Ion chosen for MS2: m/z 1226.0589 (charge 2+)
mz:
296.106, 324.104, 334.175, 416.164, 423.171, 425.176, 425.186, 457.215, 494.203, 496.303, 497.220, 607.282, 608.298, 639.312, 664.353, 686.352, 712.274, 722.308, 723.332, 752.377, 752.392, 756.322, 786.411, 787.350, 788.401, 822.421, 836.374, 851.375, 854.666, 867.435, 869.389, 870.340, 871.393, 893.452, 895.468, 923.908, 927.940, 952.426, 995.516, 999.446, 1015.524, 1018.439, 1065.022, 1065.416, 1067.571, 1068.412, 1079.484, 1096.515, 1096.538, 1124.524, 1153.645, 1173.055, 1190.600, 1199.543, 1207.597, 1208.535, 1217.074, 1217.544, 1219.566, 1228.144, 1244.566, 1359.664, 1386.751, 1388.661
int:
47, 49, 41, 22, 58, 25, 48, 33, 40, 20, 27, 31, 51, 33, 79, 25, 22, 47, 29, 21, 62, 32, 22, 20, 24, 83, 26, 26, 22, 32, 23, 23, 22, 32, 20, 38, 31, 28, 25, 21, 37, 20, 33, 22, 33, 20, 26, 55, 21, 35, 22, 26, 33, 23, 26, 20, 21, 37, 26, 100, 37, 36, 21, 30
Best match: C[+57.0215]YVALDFEQEMATAASTSSLEK
Posterior probability: 90%
Modifications: carbamidomethylation on C1
Elemental formula: C104H163N25O39S2
Precursor mass error: +2.1 ppm
Intensity explained: 29%
Backbone bonds with an ion: 9 of 21
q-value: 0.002
Precursor neutral mass: 2450.103 Da
Specificity: one end was not made by the enzyme
Marked peaks: y6+ (664.353); y8+ (822.421); y9+ (893.452); b2+ (324.104); b3+ (423.171); b4+ (494.203); b5+ (607.282); b6+ (722.308); b7+ (869.389); b7-H2O+ (851.375); a2+ (296.106); parent-H2O++ (1217.074); parent-NH3++ (1217.544); int(YVA) (334.175)

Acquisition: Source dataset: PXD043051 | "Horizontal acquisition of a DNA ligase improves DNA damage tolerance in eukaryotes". The sample was obtained from Adineta vaga. Experimental condition: material: whole animal soluble protein extract. Digested with trypsin. Measurements were performed with timsTOF Pro as the instrument.